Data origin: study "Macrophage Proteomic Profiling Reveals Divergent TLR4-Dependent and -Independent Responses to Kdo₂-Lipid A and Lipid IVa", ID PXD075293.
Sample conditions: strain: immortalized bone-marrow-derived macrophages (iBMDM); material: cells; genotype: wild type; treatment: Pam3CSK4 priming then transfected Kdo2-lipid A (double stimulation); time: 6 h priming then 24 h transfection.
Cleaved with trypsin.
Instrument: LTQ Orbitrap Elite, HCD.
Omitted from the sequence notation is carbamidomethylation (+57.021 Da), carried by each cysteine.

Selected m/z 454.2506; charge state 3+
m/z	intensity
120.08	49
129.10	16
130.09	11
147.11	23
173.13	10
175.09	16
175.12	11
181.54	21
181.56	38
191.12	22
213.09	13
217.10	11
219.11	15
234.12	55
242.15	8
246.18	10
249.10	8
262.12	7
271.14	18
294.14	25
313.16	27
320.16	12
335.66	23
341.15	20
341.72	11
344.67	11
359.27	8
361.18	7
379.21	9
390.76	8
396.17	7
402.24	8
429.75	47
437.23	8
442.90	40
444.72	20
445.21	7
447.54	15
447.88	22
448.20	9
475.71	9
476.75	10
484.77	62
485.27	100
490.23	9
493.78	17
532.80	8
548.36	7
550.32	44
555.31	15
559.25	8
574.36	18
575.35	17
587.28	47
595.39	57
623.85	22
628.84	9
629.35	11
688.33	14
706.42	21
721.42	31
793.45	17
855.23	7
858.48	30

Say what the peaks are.
y1 = 147.11, y2 = 246.18, y3 = 359.27, y5 = 574.36, y6 = 721.42, y7 = 858.48, y7++ = 429.75, y8++ = 493.78, y9++ = 550.32, y10++ = 623.85, b2 = 262.12, y1-H2O = 129.10, y1-NH3 = 130.09, y8-H2O++ = 484.77, y8-NH3++ = 485.27, a2 = 234.12, int. IQ = 242.15, int. IQH = 379.21, imm F = 120.08

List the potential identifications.
  NFIQHFSQIVK (0.99)

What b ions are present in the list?
b2.